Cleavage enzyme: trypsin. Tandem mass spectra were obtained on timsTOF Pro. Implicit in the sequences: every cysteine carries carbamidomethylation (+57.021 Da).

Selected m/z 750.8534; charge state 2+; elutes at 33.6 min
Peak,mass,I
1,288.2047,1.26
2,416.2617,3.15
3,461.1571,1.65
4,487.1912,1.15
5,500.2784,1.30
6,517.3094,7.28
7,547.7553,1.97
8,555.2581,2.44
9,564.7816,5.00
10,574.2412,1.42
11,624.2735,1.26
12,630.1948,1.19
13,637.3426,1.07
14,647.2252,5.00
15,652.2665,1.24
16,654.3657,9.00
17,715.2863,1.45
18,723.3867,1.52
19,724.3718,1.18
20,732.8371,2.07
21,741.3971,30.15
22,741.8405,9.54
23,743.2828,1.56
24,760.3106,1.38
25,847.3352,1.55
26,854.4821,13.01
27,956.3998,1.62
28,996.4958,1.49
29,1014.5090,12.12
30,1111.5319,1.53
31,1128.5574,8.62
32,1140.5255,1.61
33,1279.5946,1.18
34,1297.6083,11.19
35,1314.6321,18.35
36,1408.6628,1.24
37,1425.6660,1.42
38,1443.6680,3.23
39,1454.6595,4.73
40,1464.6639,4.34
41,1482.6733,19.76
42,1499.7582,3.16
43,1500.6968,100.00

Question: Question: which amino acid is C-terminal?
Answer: Arginine, symbol R.

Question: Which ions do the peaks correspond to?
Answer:
y2: 288.2047
y3: 416.2617
y4: 517.3094
y5: 654.3657
y6: 741.3971
y7: 854.4821
y8: 1014.5090
y9: 1128.5574
y9++: 564.7816
y10: 1314.6321
y11: 1443.6680
b4: 487.1912
b5: 647.2252
b6: 760.3106
b7: 847.3352
y4-NH3: 500.2784
y5-NH3: 637.3426
y6-H2O: 723.3867
y6-NH3: 724.3718
y8-H2O: 996.4958
y9-NH3: 1111.5319
y10-NH3: 1297.6083
y11-H2O: 1425.6660
b5-NH3: 630.1948
b6-NH3: 743.2828
parent-H2O++: 741.8405
parent: 1500.6968
internal WNC: 461.1571
internal WNCI: 574.2412

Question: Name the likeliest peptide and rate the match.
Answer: GEWNCISHTQLR
Confidence: 99%